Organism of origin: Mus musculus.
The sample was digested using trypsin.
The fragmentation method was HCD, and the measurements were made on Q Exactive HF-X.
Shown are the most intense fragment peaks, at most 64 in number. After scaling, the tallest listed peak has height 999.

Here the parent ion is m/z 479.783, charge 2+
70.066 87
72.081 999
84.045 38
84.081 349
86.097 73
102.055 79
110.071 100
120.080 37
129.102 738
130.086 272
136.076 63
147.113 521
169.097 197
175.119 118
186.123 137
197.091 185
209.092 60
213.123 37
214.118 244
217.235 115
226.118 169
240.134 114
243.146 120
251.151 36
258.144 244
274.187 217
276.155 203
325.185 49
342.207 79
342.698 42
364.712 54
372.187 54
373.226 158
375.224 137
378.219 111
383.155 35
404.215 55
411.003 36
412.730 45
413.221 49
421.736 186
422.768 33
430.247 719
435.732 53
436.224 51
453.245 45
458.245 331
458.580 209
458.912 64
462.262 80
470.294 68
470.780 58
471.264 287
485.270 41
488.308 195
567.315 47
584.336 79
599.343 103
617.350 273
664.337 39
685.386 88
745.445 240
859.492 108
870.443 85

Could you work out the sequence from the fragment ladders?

For precursor m/z 479.783 and charge 2+: neutral mass 957.551 Da.

Take water plus a proton (19.018) as the start and read the y series from the C-terminus:
y1 147.113: +128.095 = K
y2 276.155: +129.042 = E
y3 375.224: +99.069 = V
y4 488.308: +113.084 = L/I
y5 617.350: +129.042 = E
y6 745.445: +128.095 = K
y7 859.492: +114.047 = N
Beyond the last y ion, up to the whole peptide (MH+): 99.07 = V

From a start of one proton (1.007), the b ions read from the N-terminal end:
b2 214.118: +213.111 = maybe G + R, or N + V; order not shown
b ion 584.336: +370.218 = an unresolved gap
Step from the last b ion to MH+ less water: 356.21 = an unresolved gap

Peptide: VNKELVEK | calculated mass: 957.549 Da. Telling L from I takes more than these masses.

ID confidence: secure, 99%
Identified fragments: 72.081 = immonium V, 84.045 = immonium E-H2O, 84.081 = immonium K-NH3, 86.097 = immonium L/I, 102.055 = immonium E, 129.102 = y(1)-H2O, 130.086 = y(1)-NH3, 147.113 = y(1), 186.123 = a(2), 197.091 = b(2)-NH3, 214.118 = b(2), 243.146 = internal-NK, 258.144 = y(2)-H2O, 276.155 = y(2), 325.185 = b(3)-NH3, 364.712 = y(6)-NH3++, 372.187 = internal-NKE, 373.226 = y(6)++, 375.224 = y(3), 421.736 = y(7)-NH3++, 430.247 = y(7)++, 453.245 = b(4)-H2O, 470.294 = y(4)-H2O, 470.780 = precursor-H2O++, 485.270 = internal-NKEL, 488.308 = y(4), 567.315 = b(5)-NH3, 584.336 = b(5), 599.343 = y(5)-H2O, 617.350 = y(5), 745.445 = y(6), 859.492 = y(7)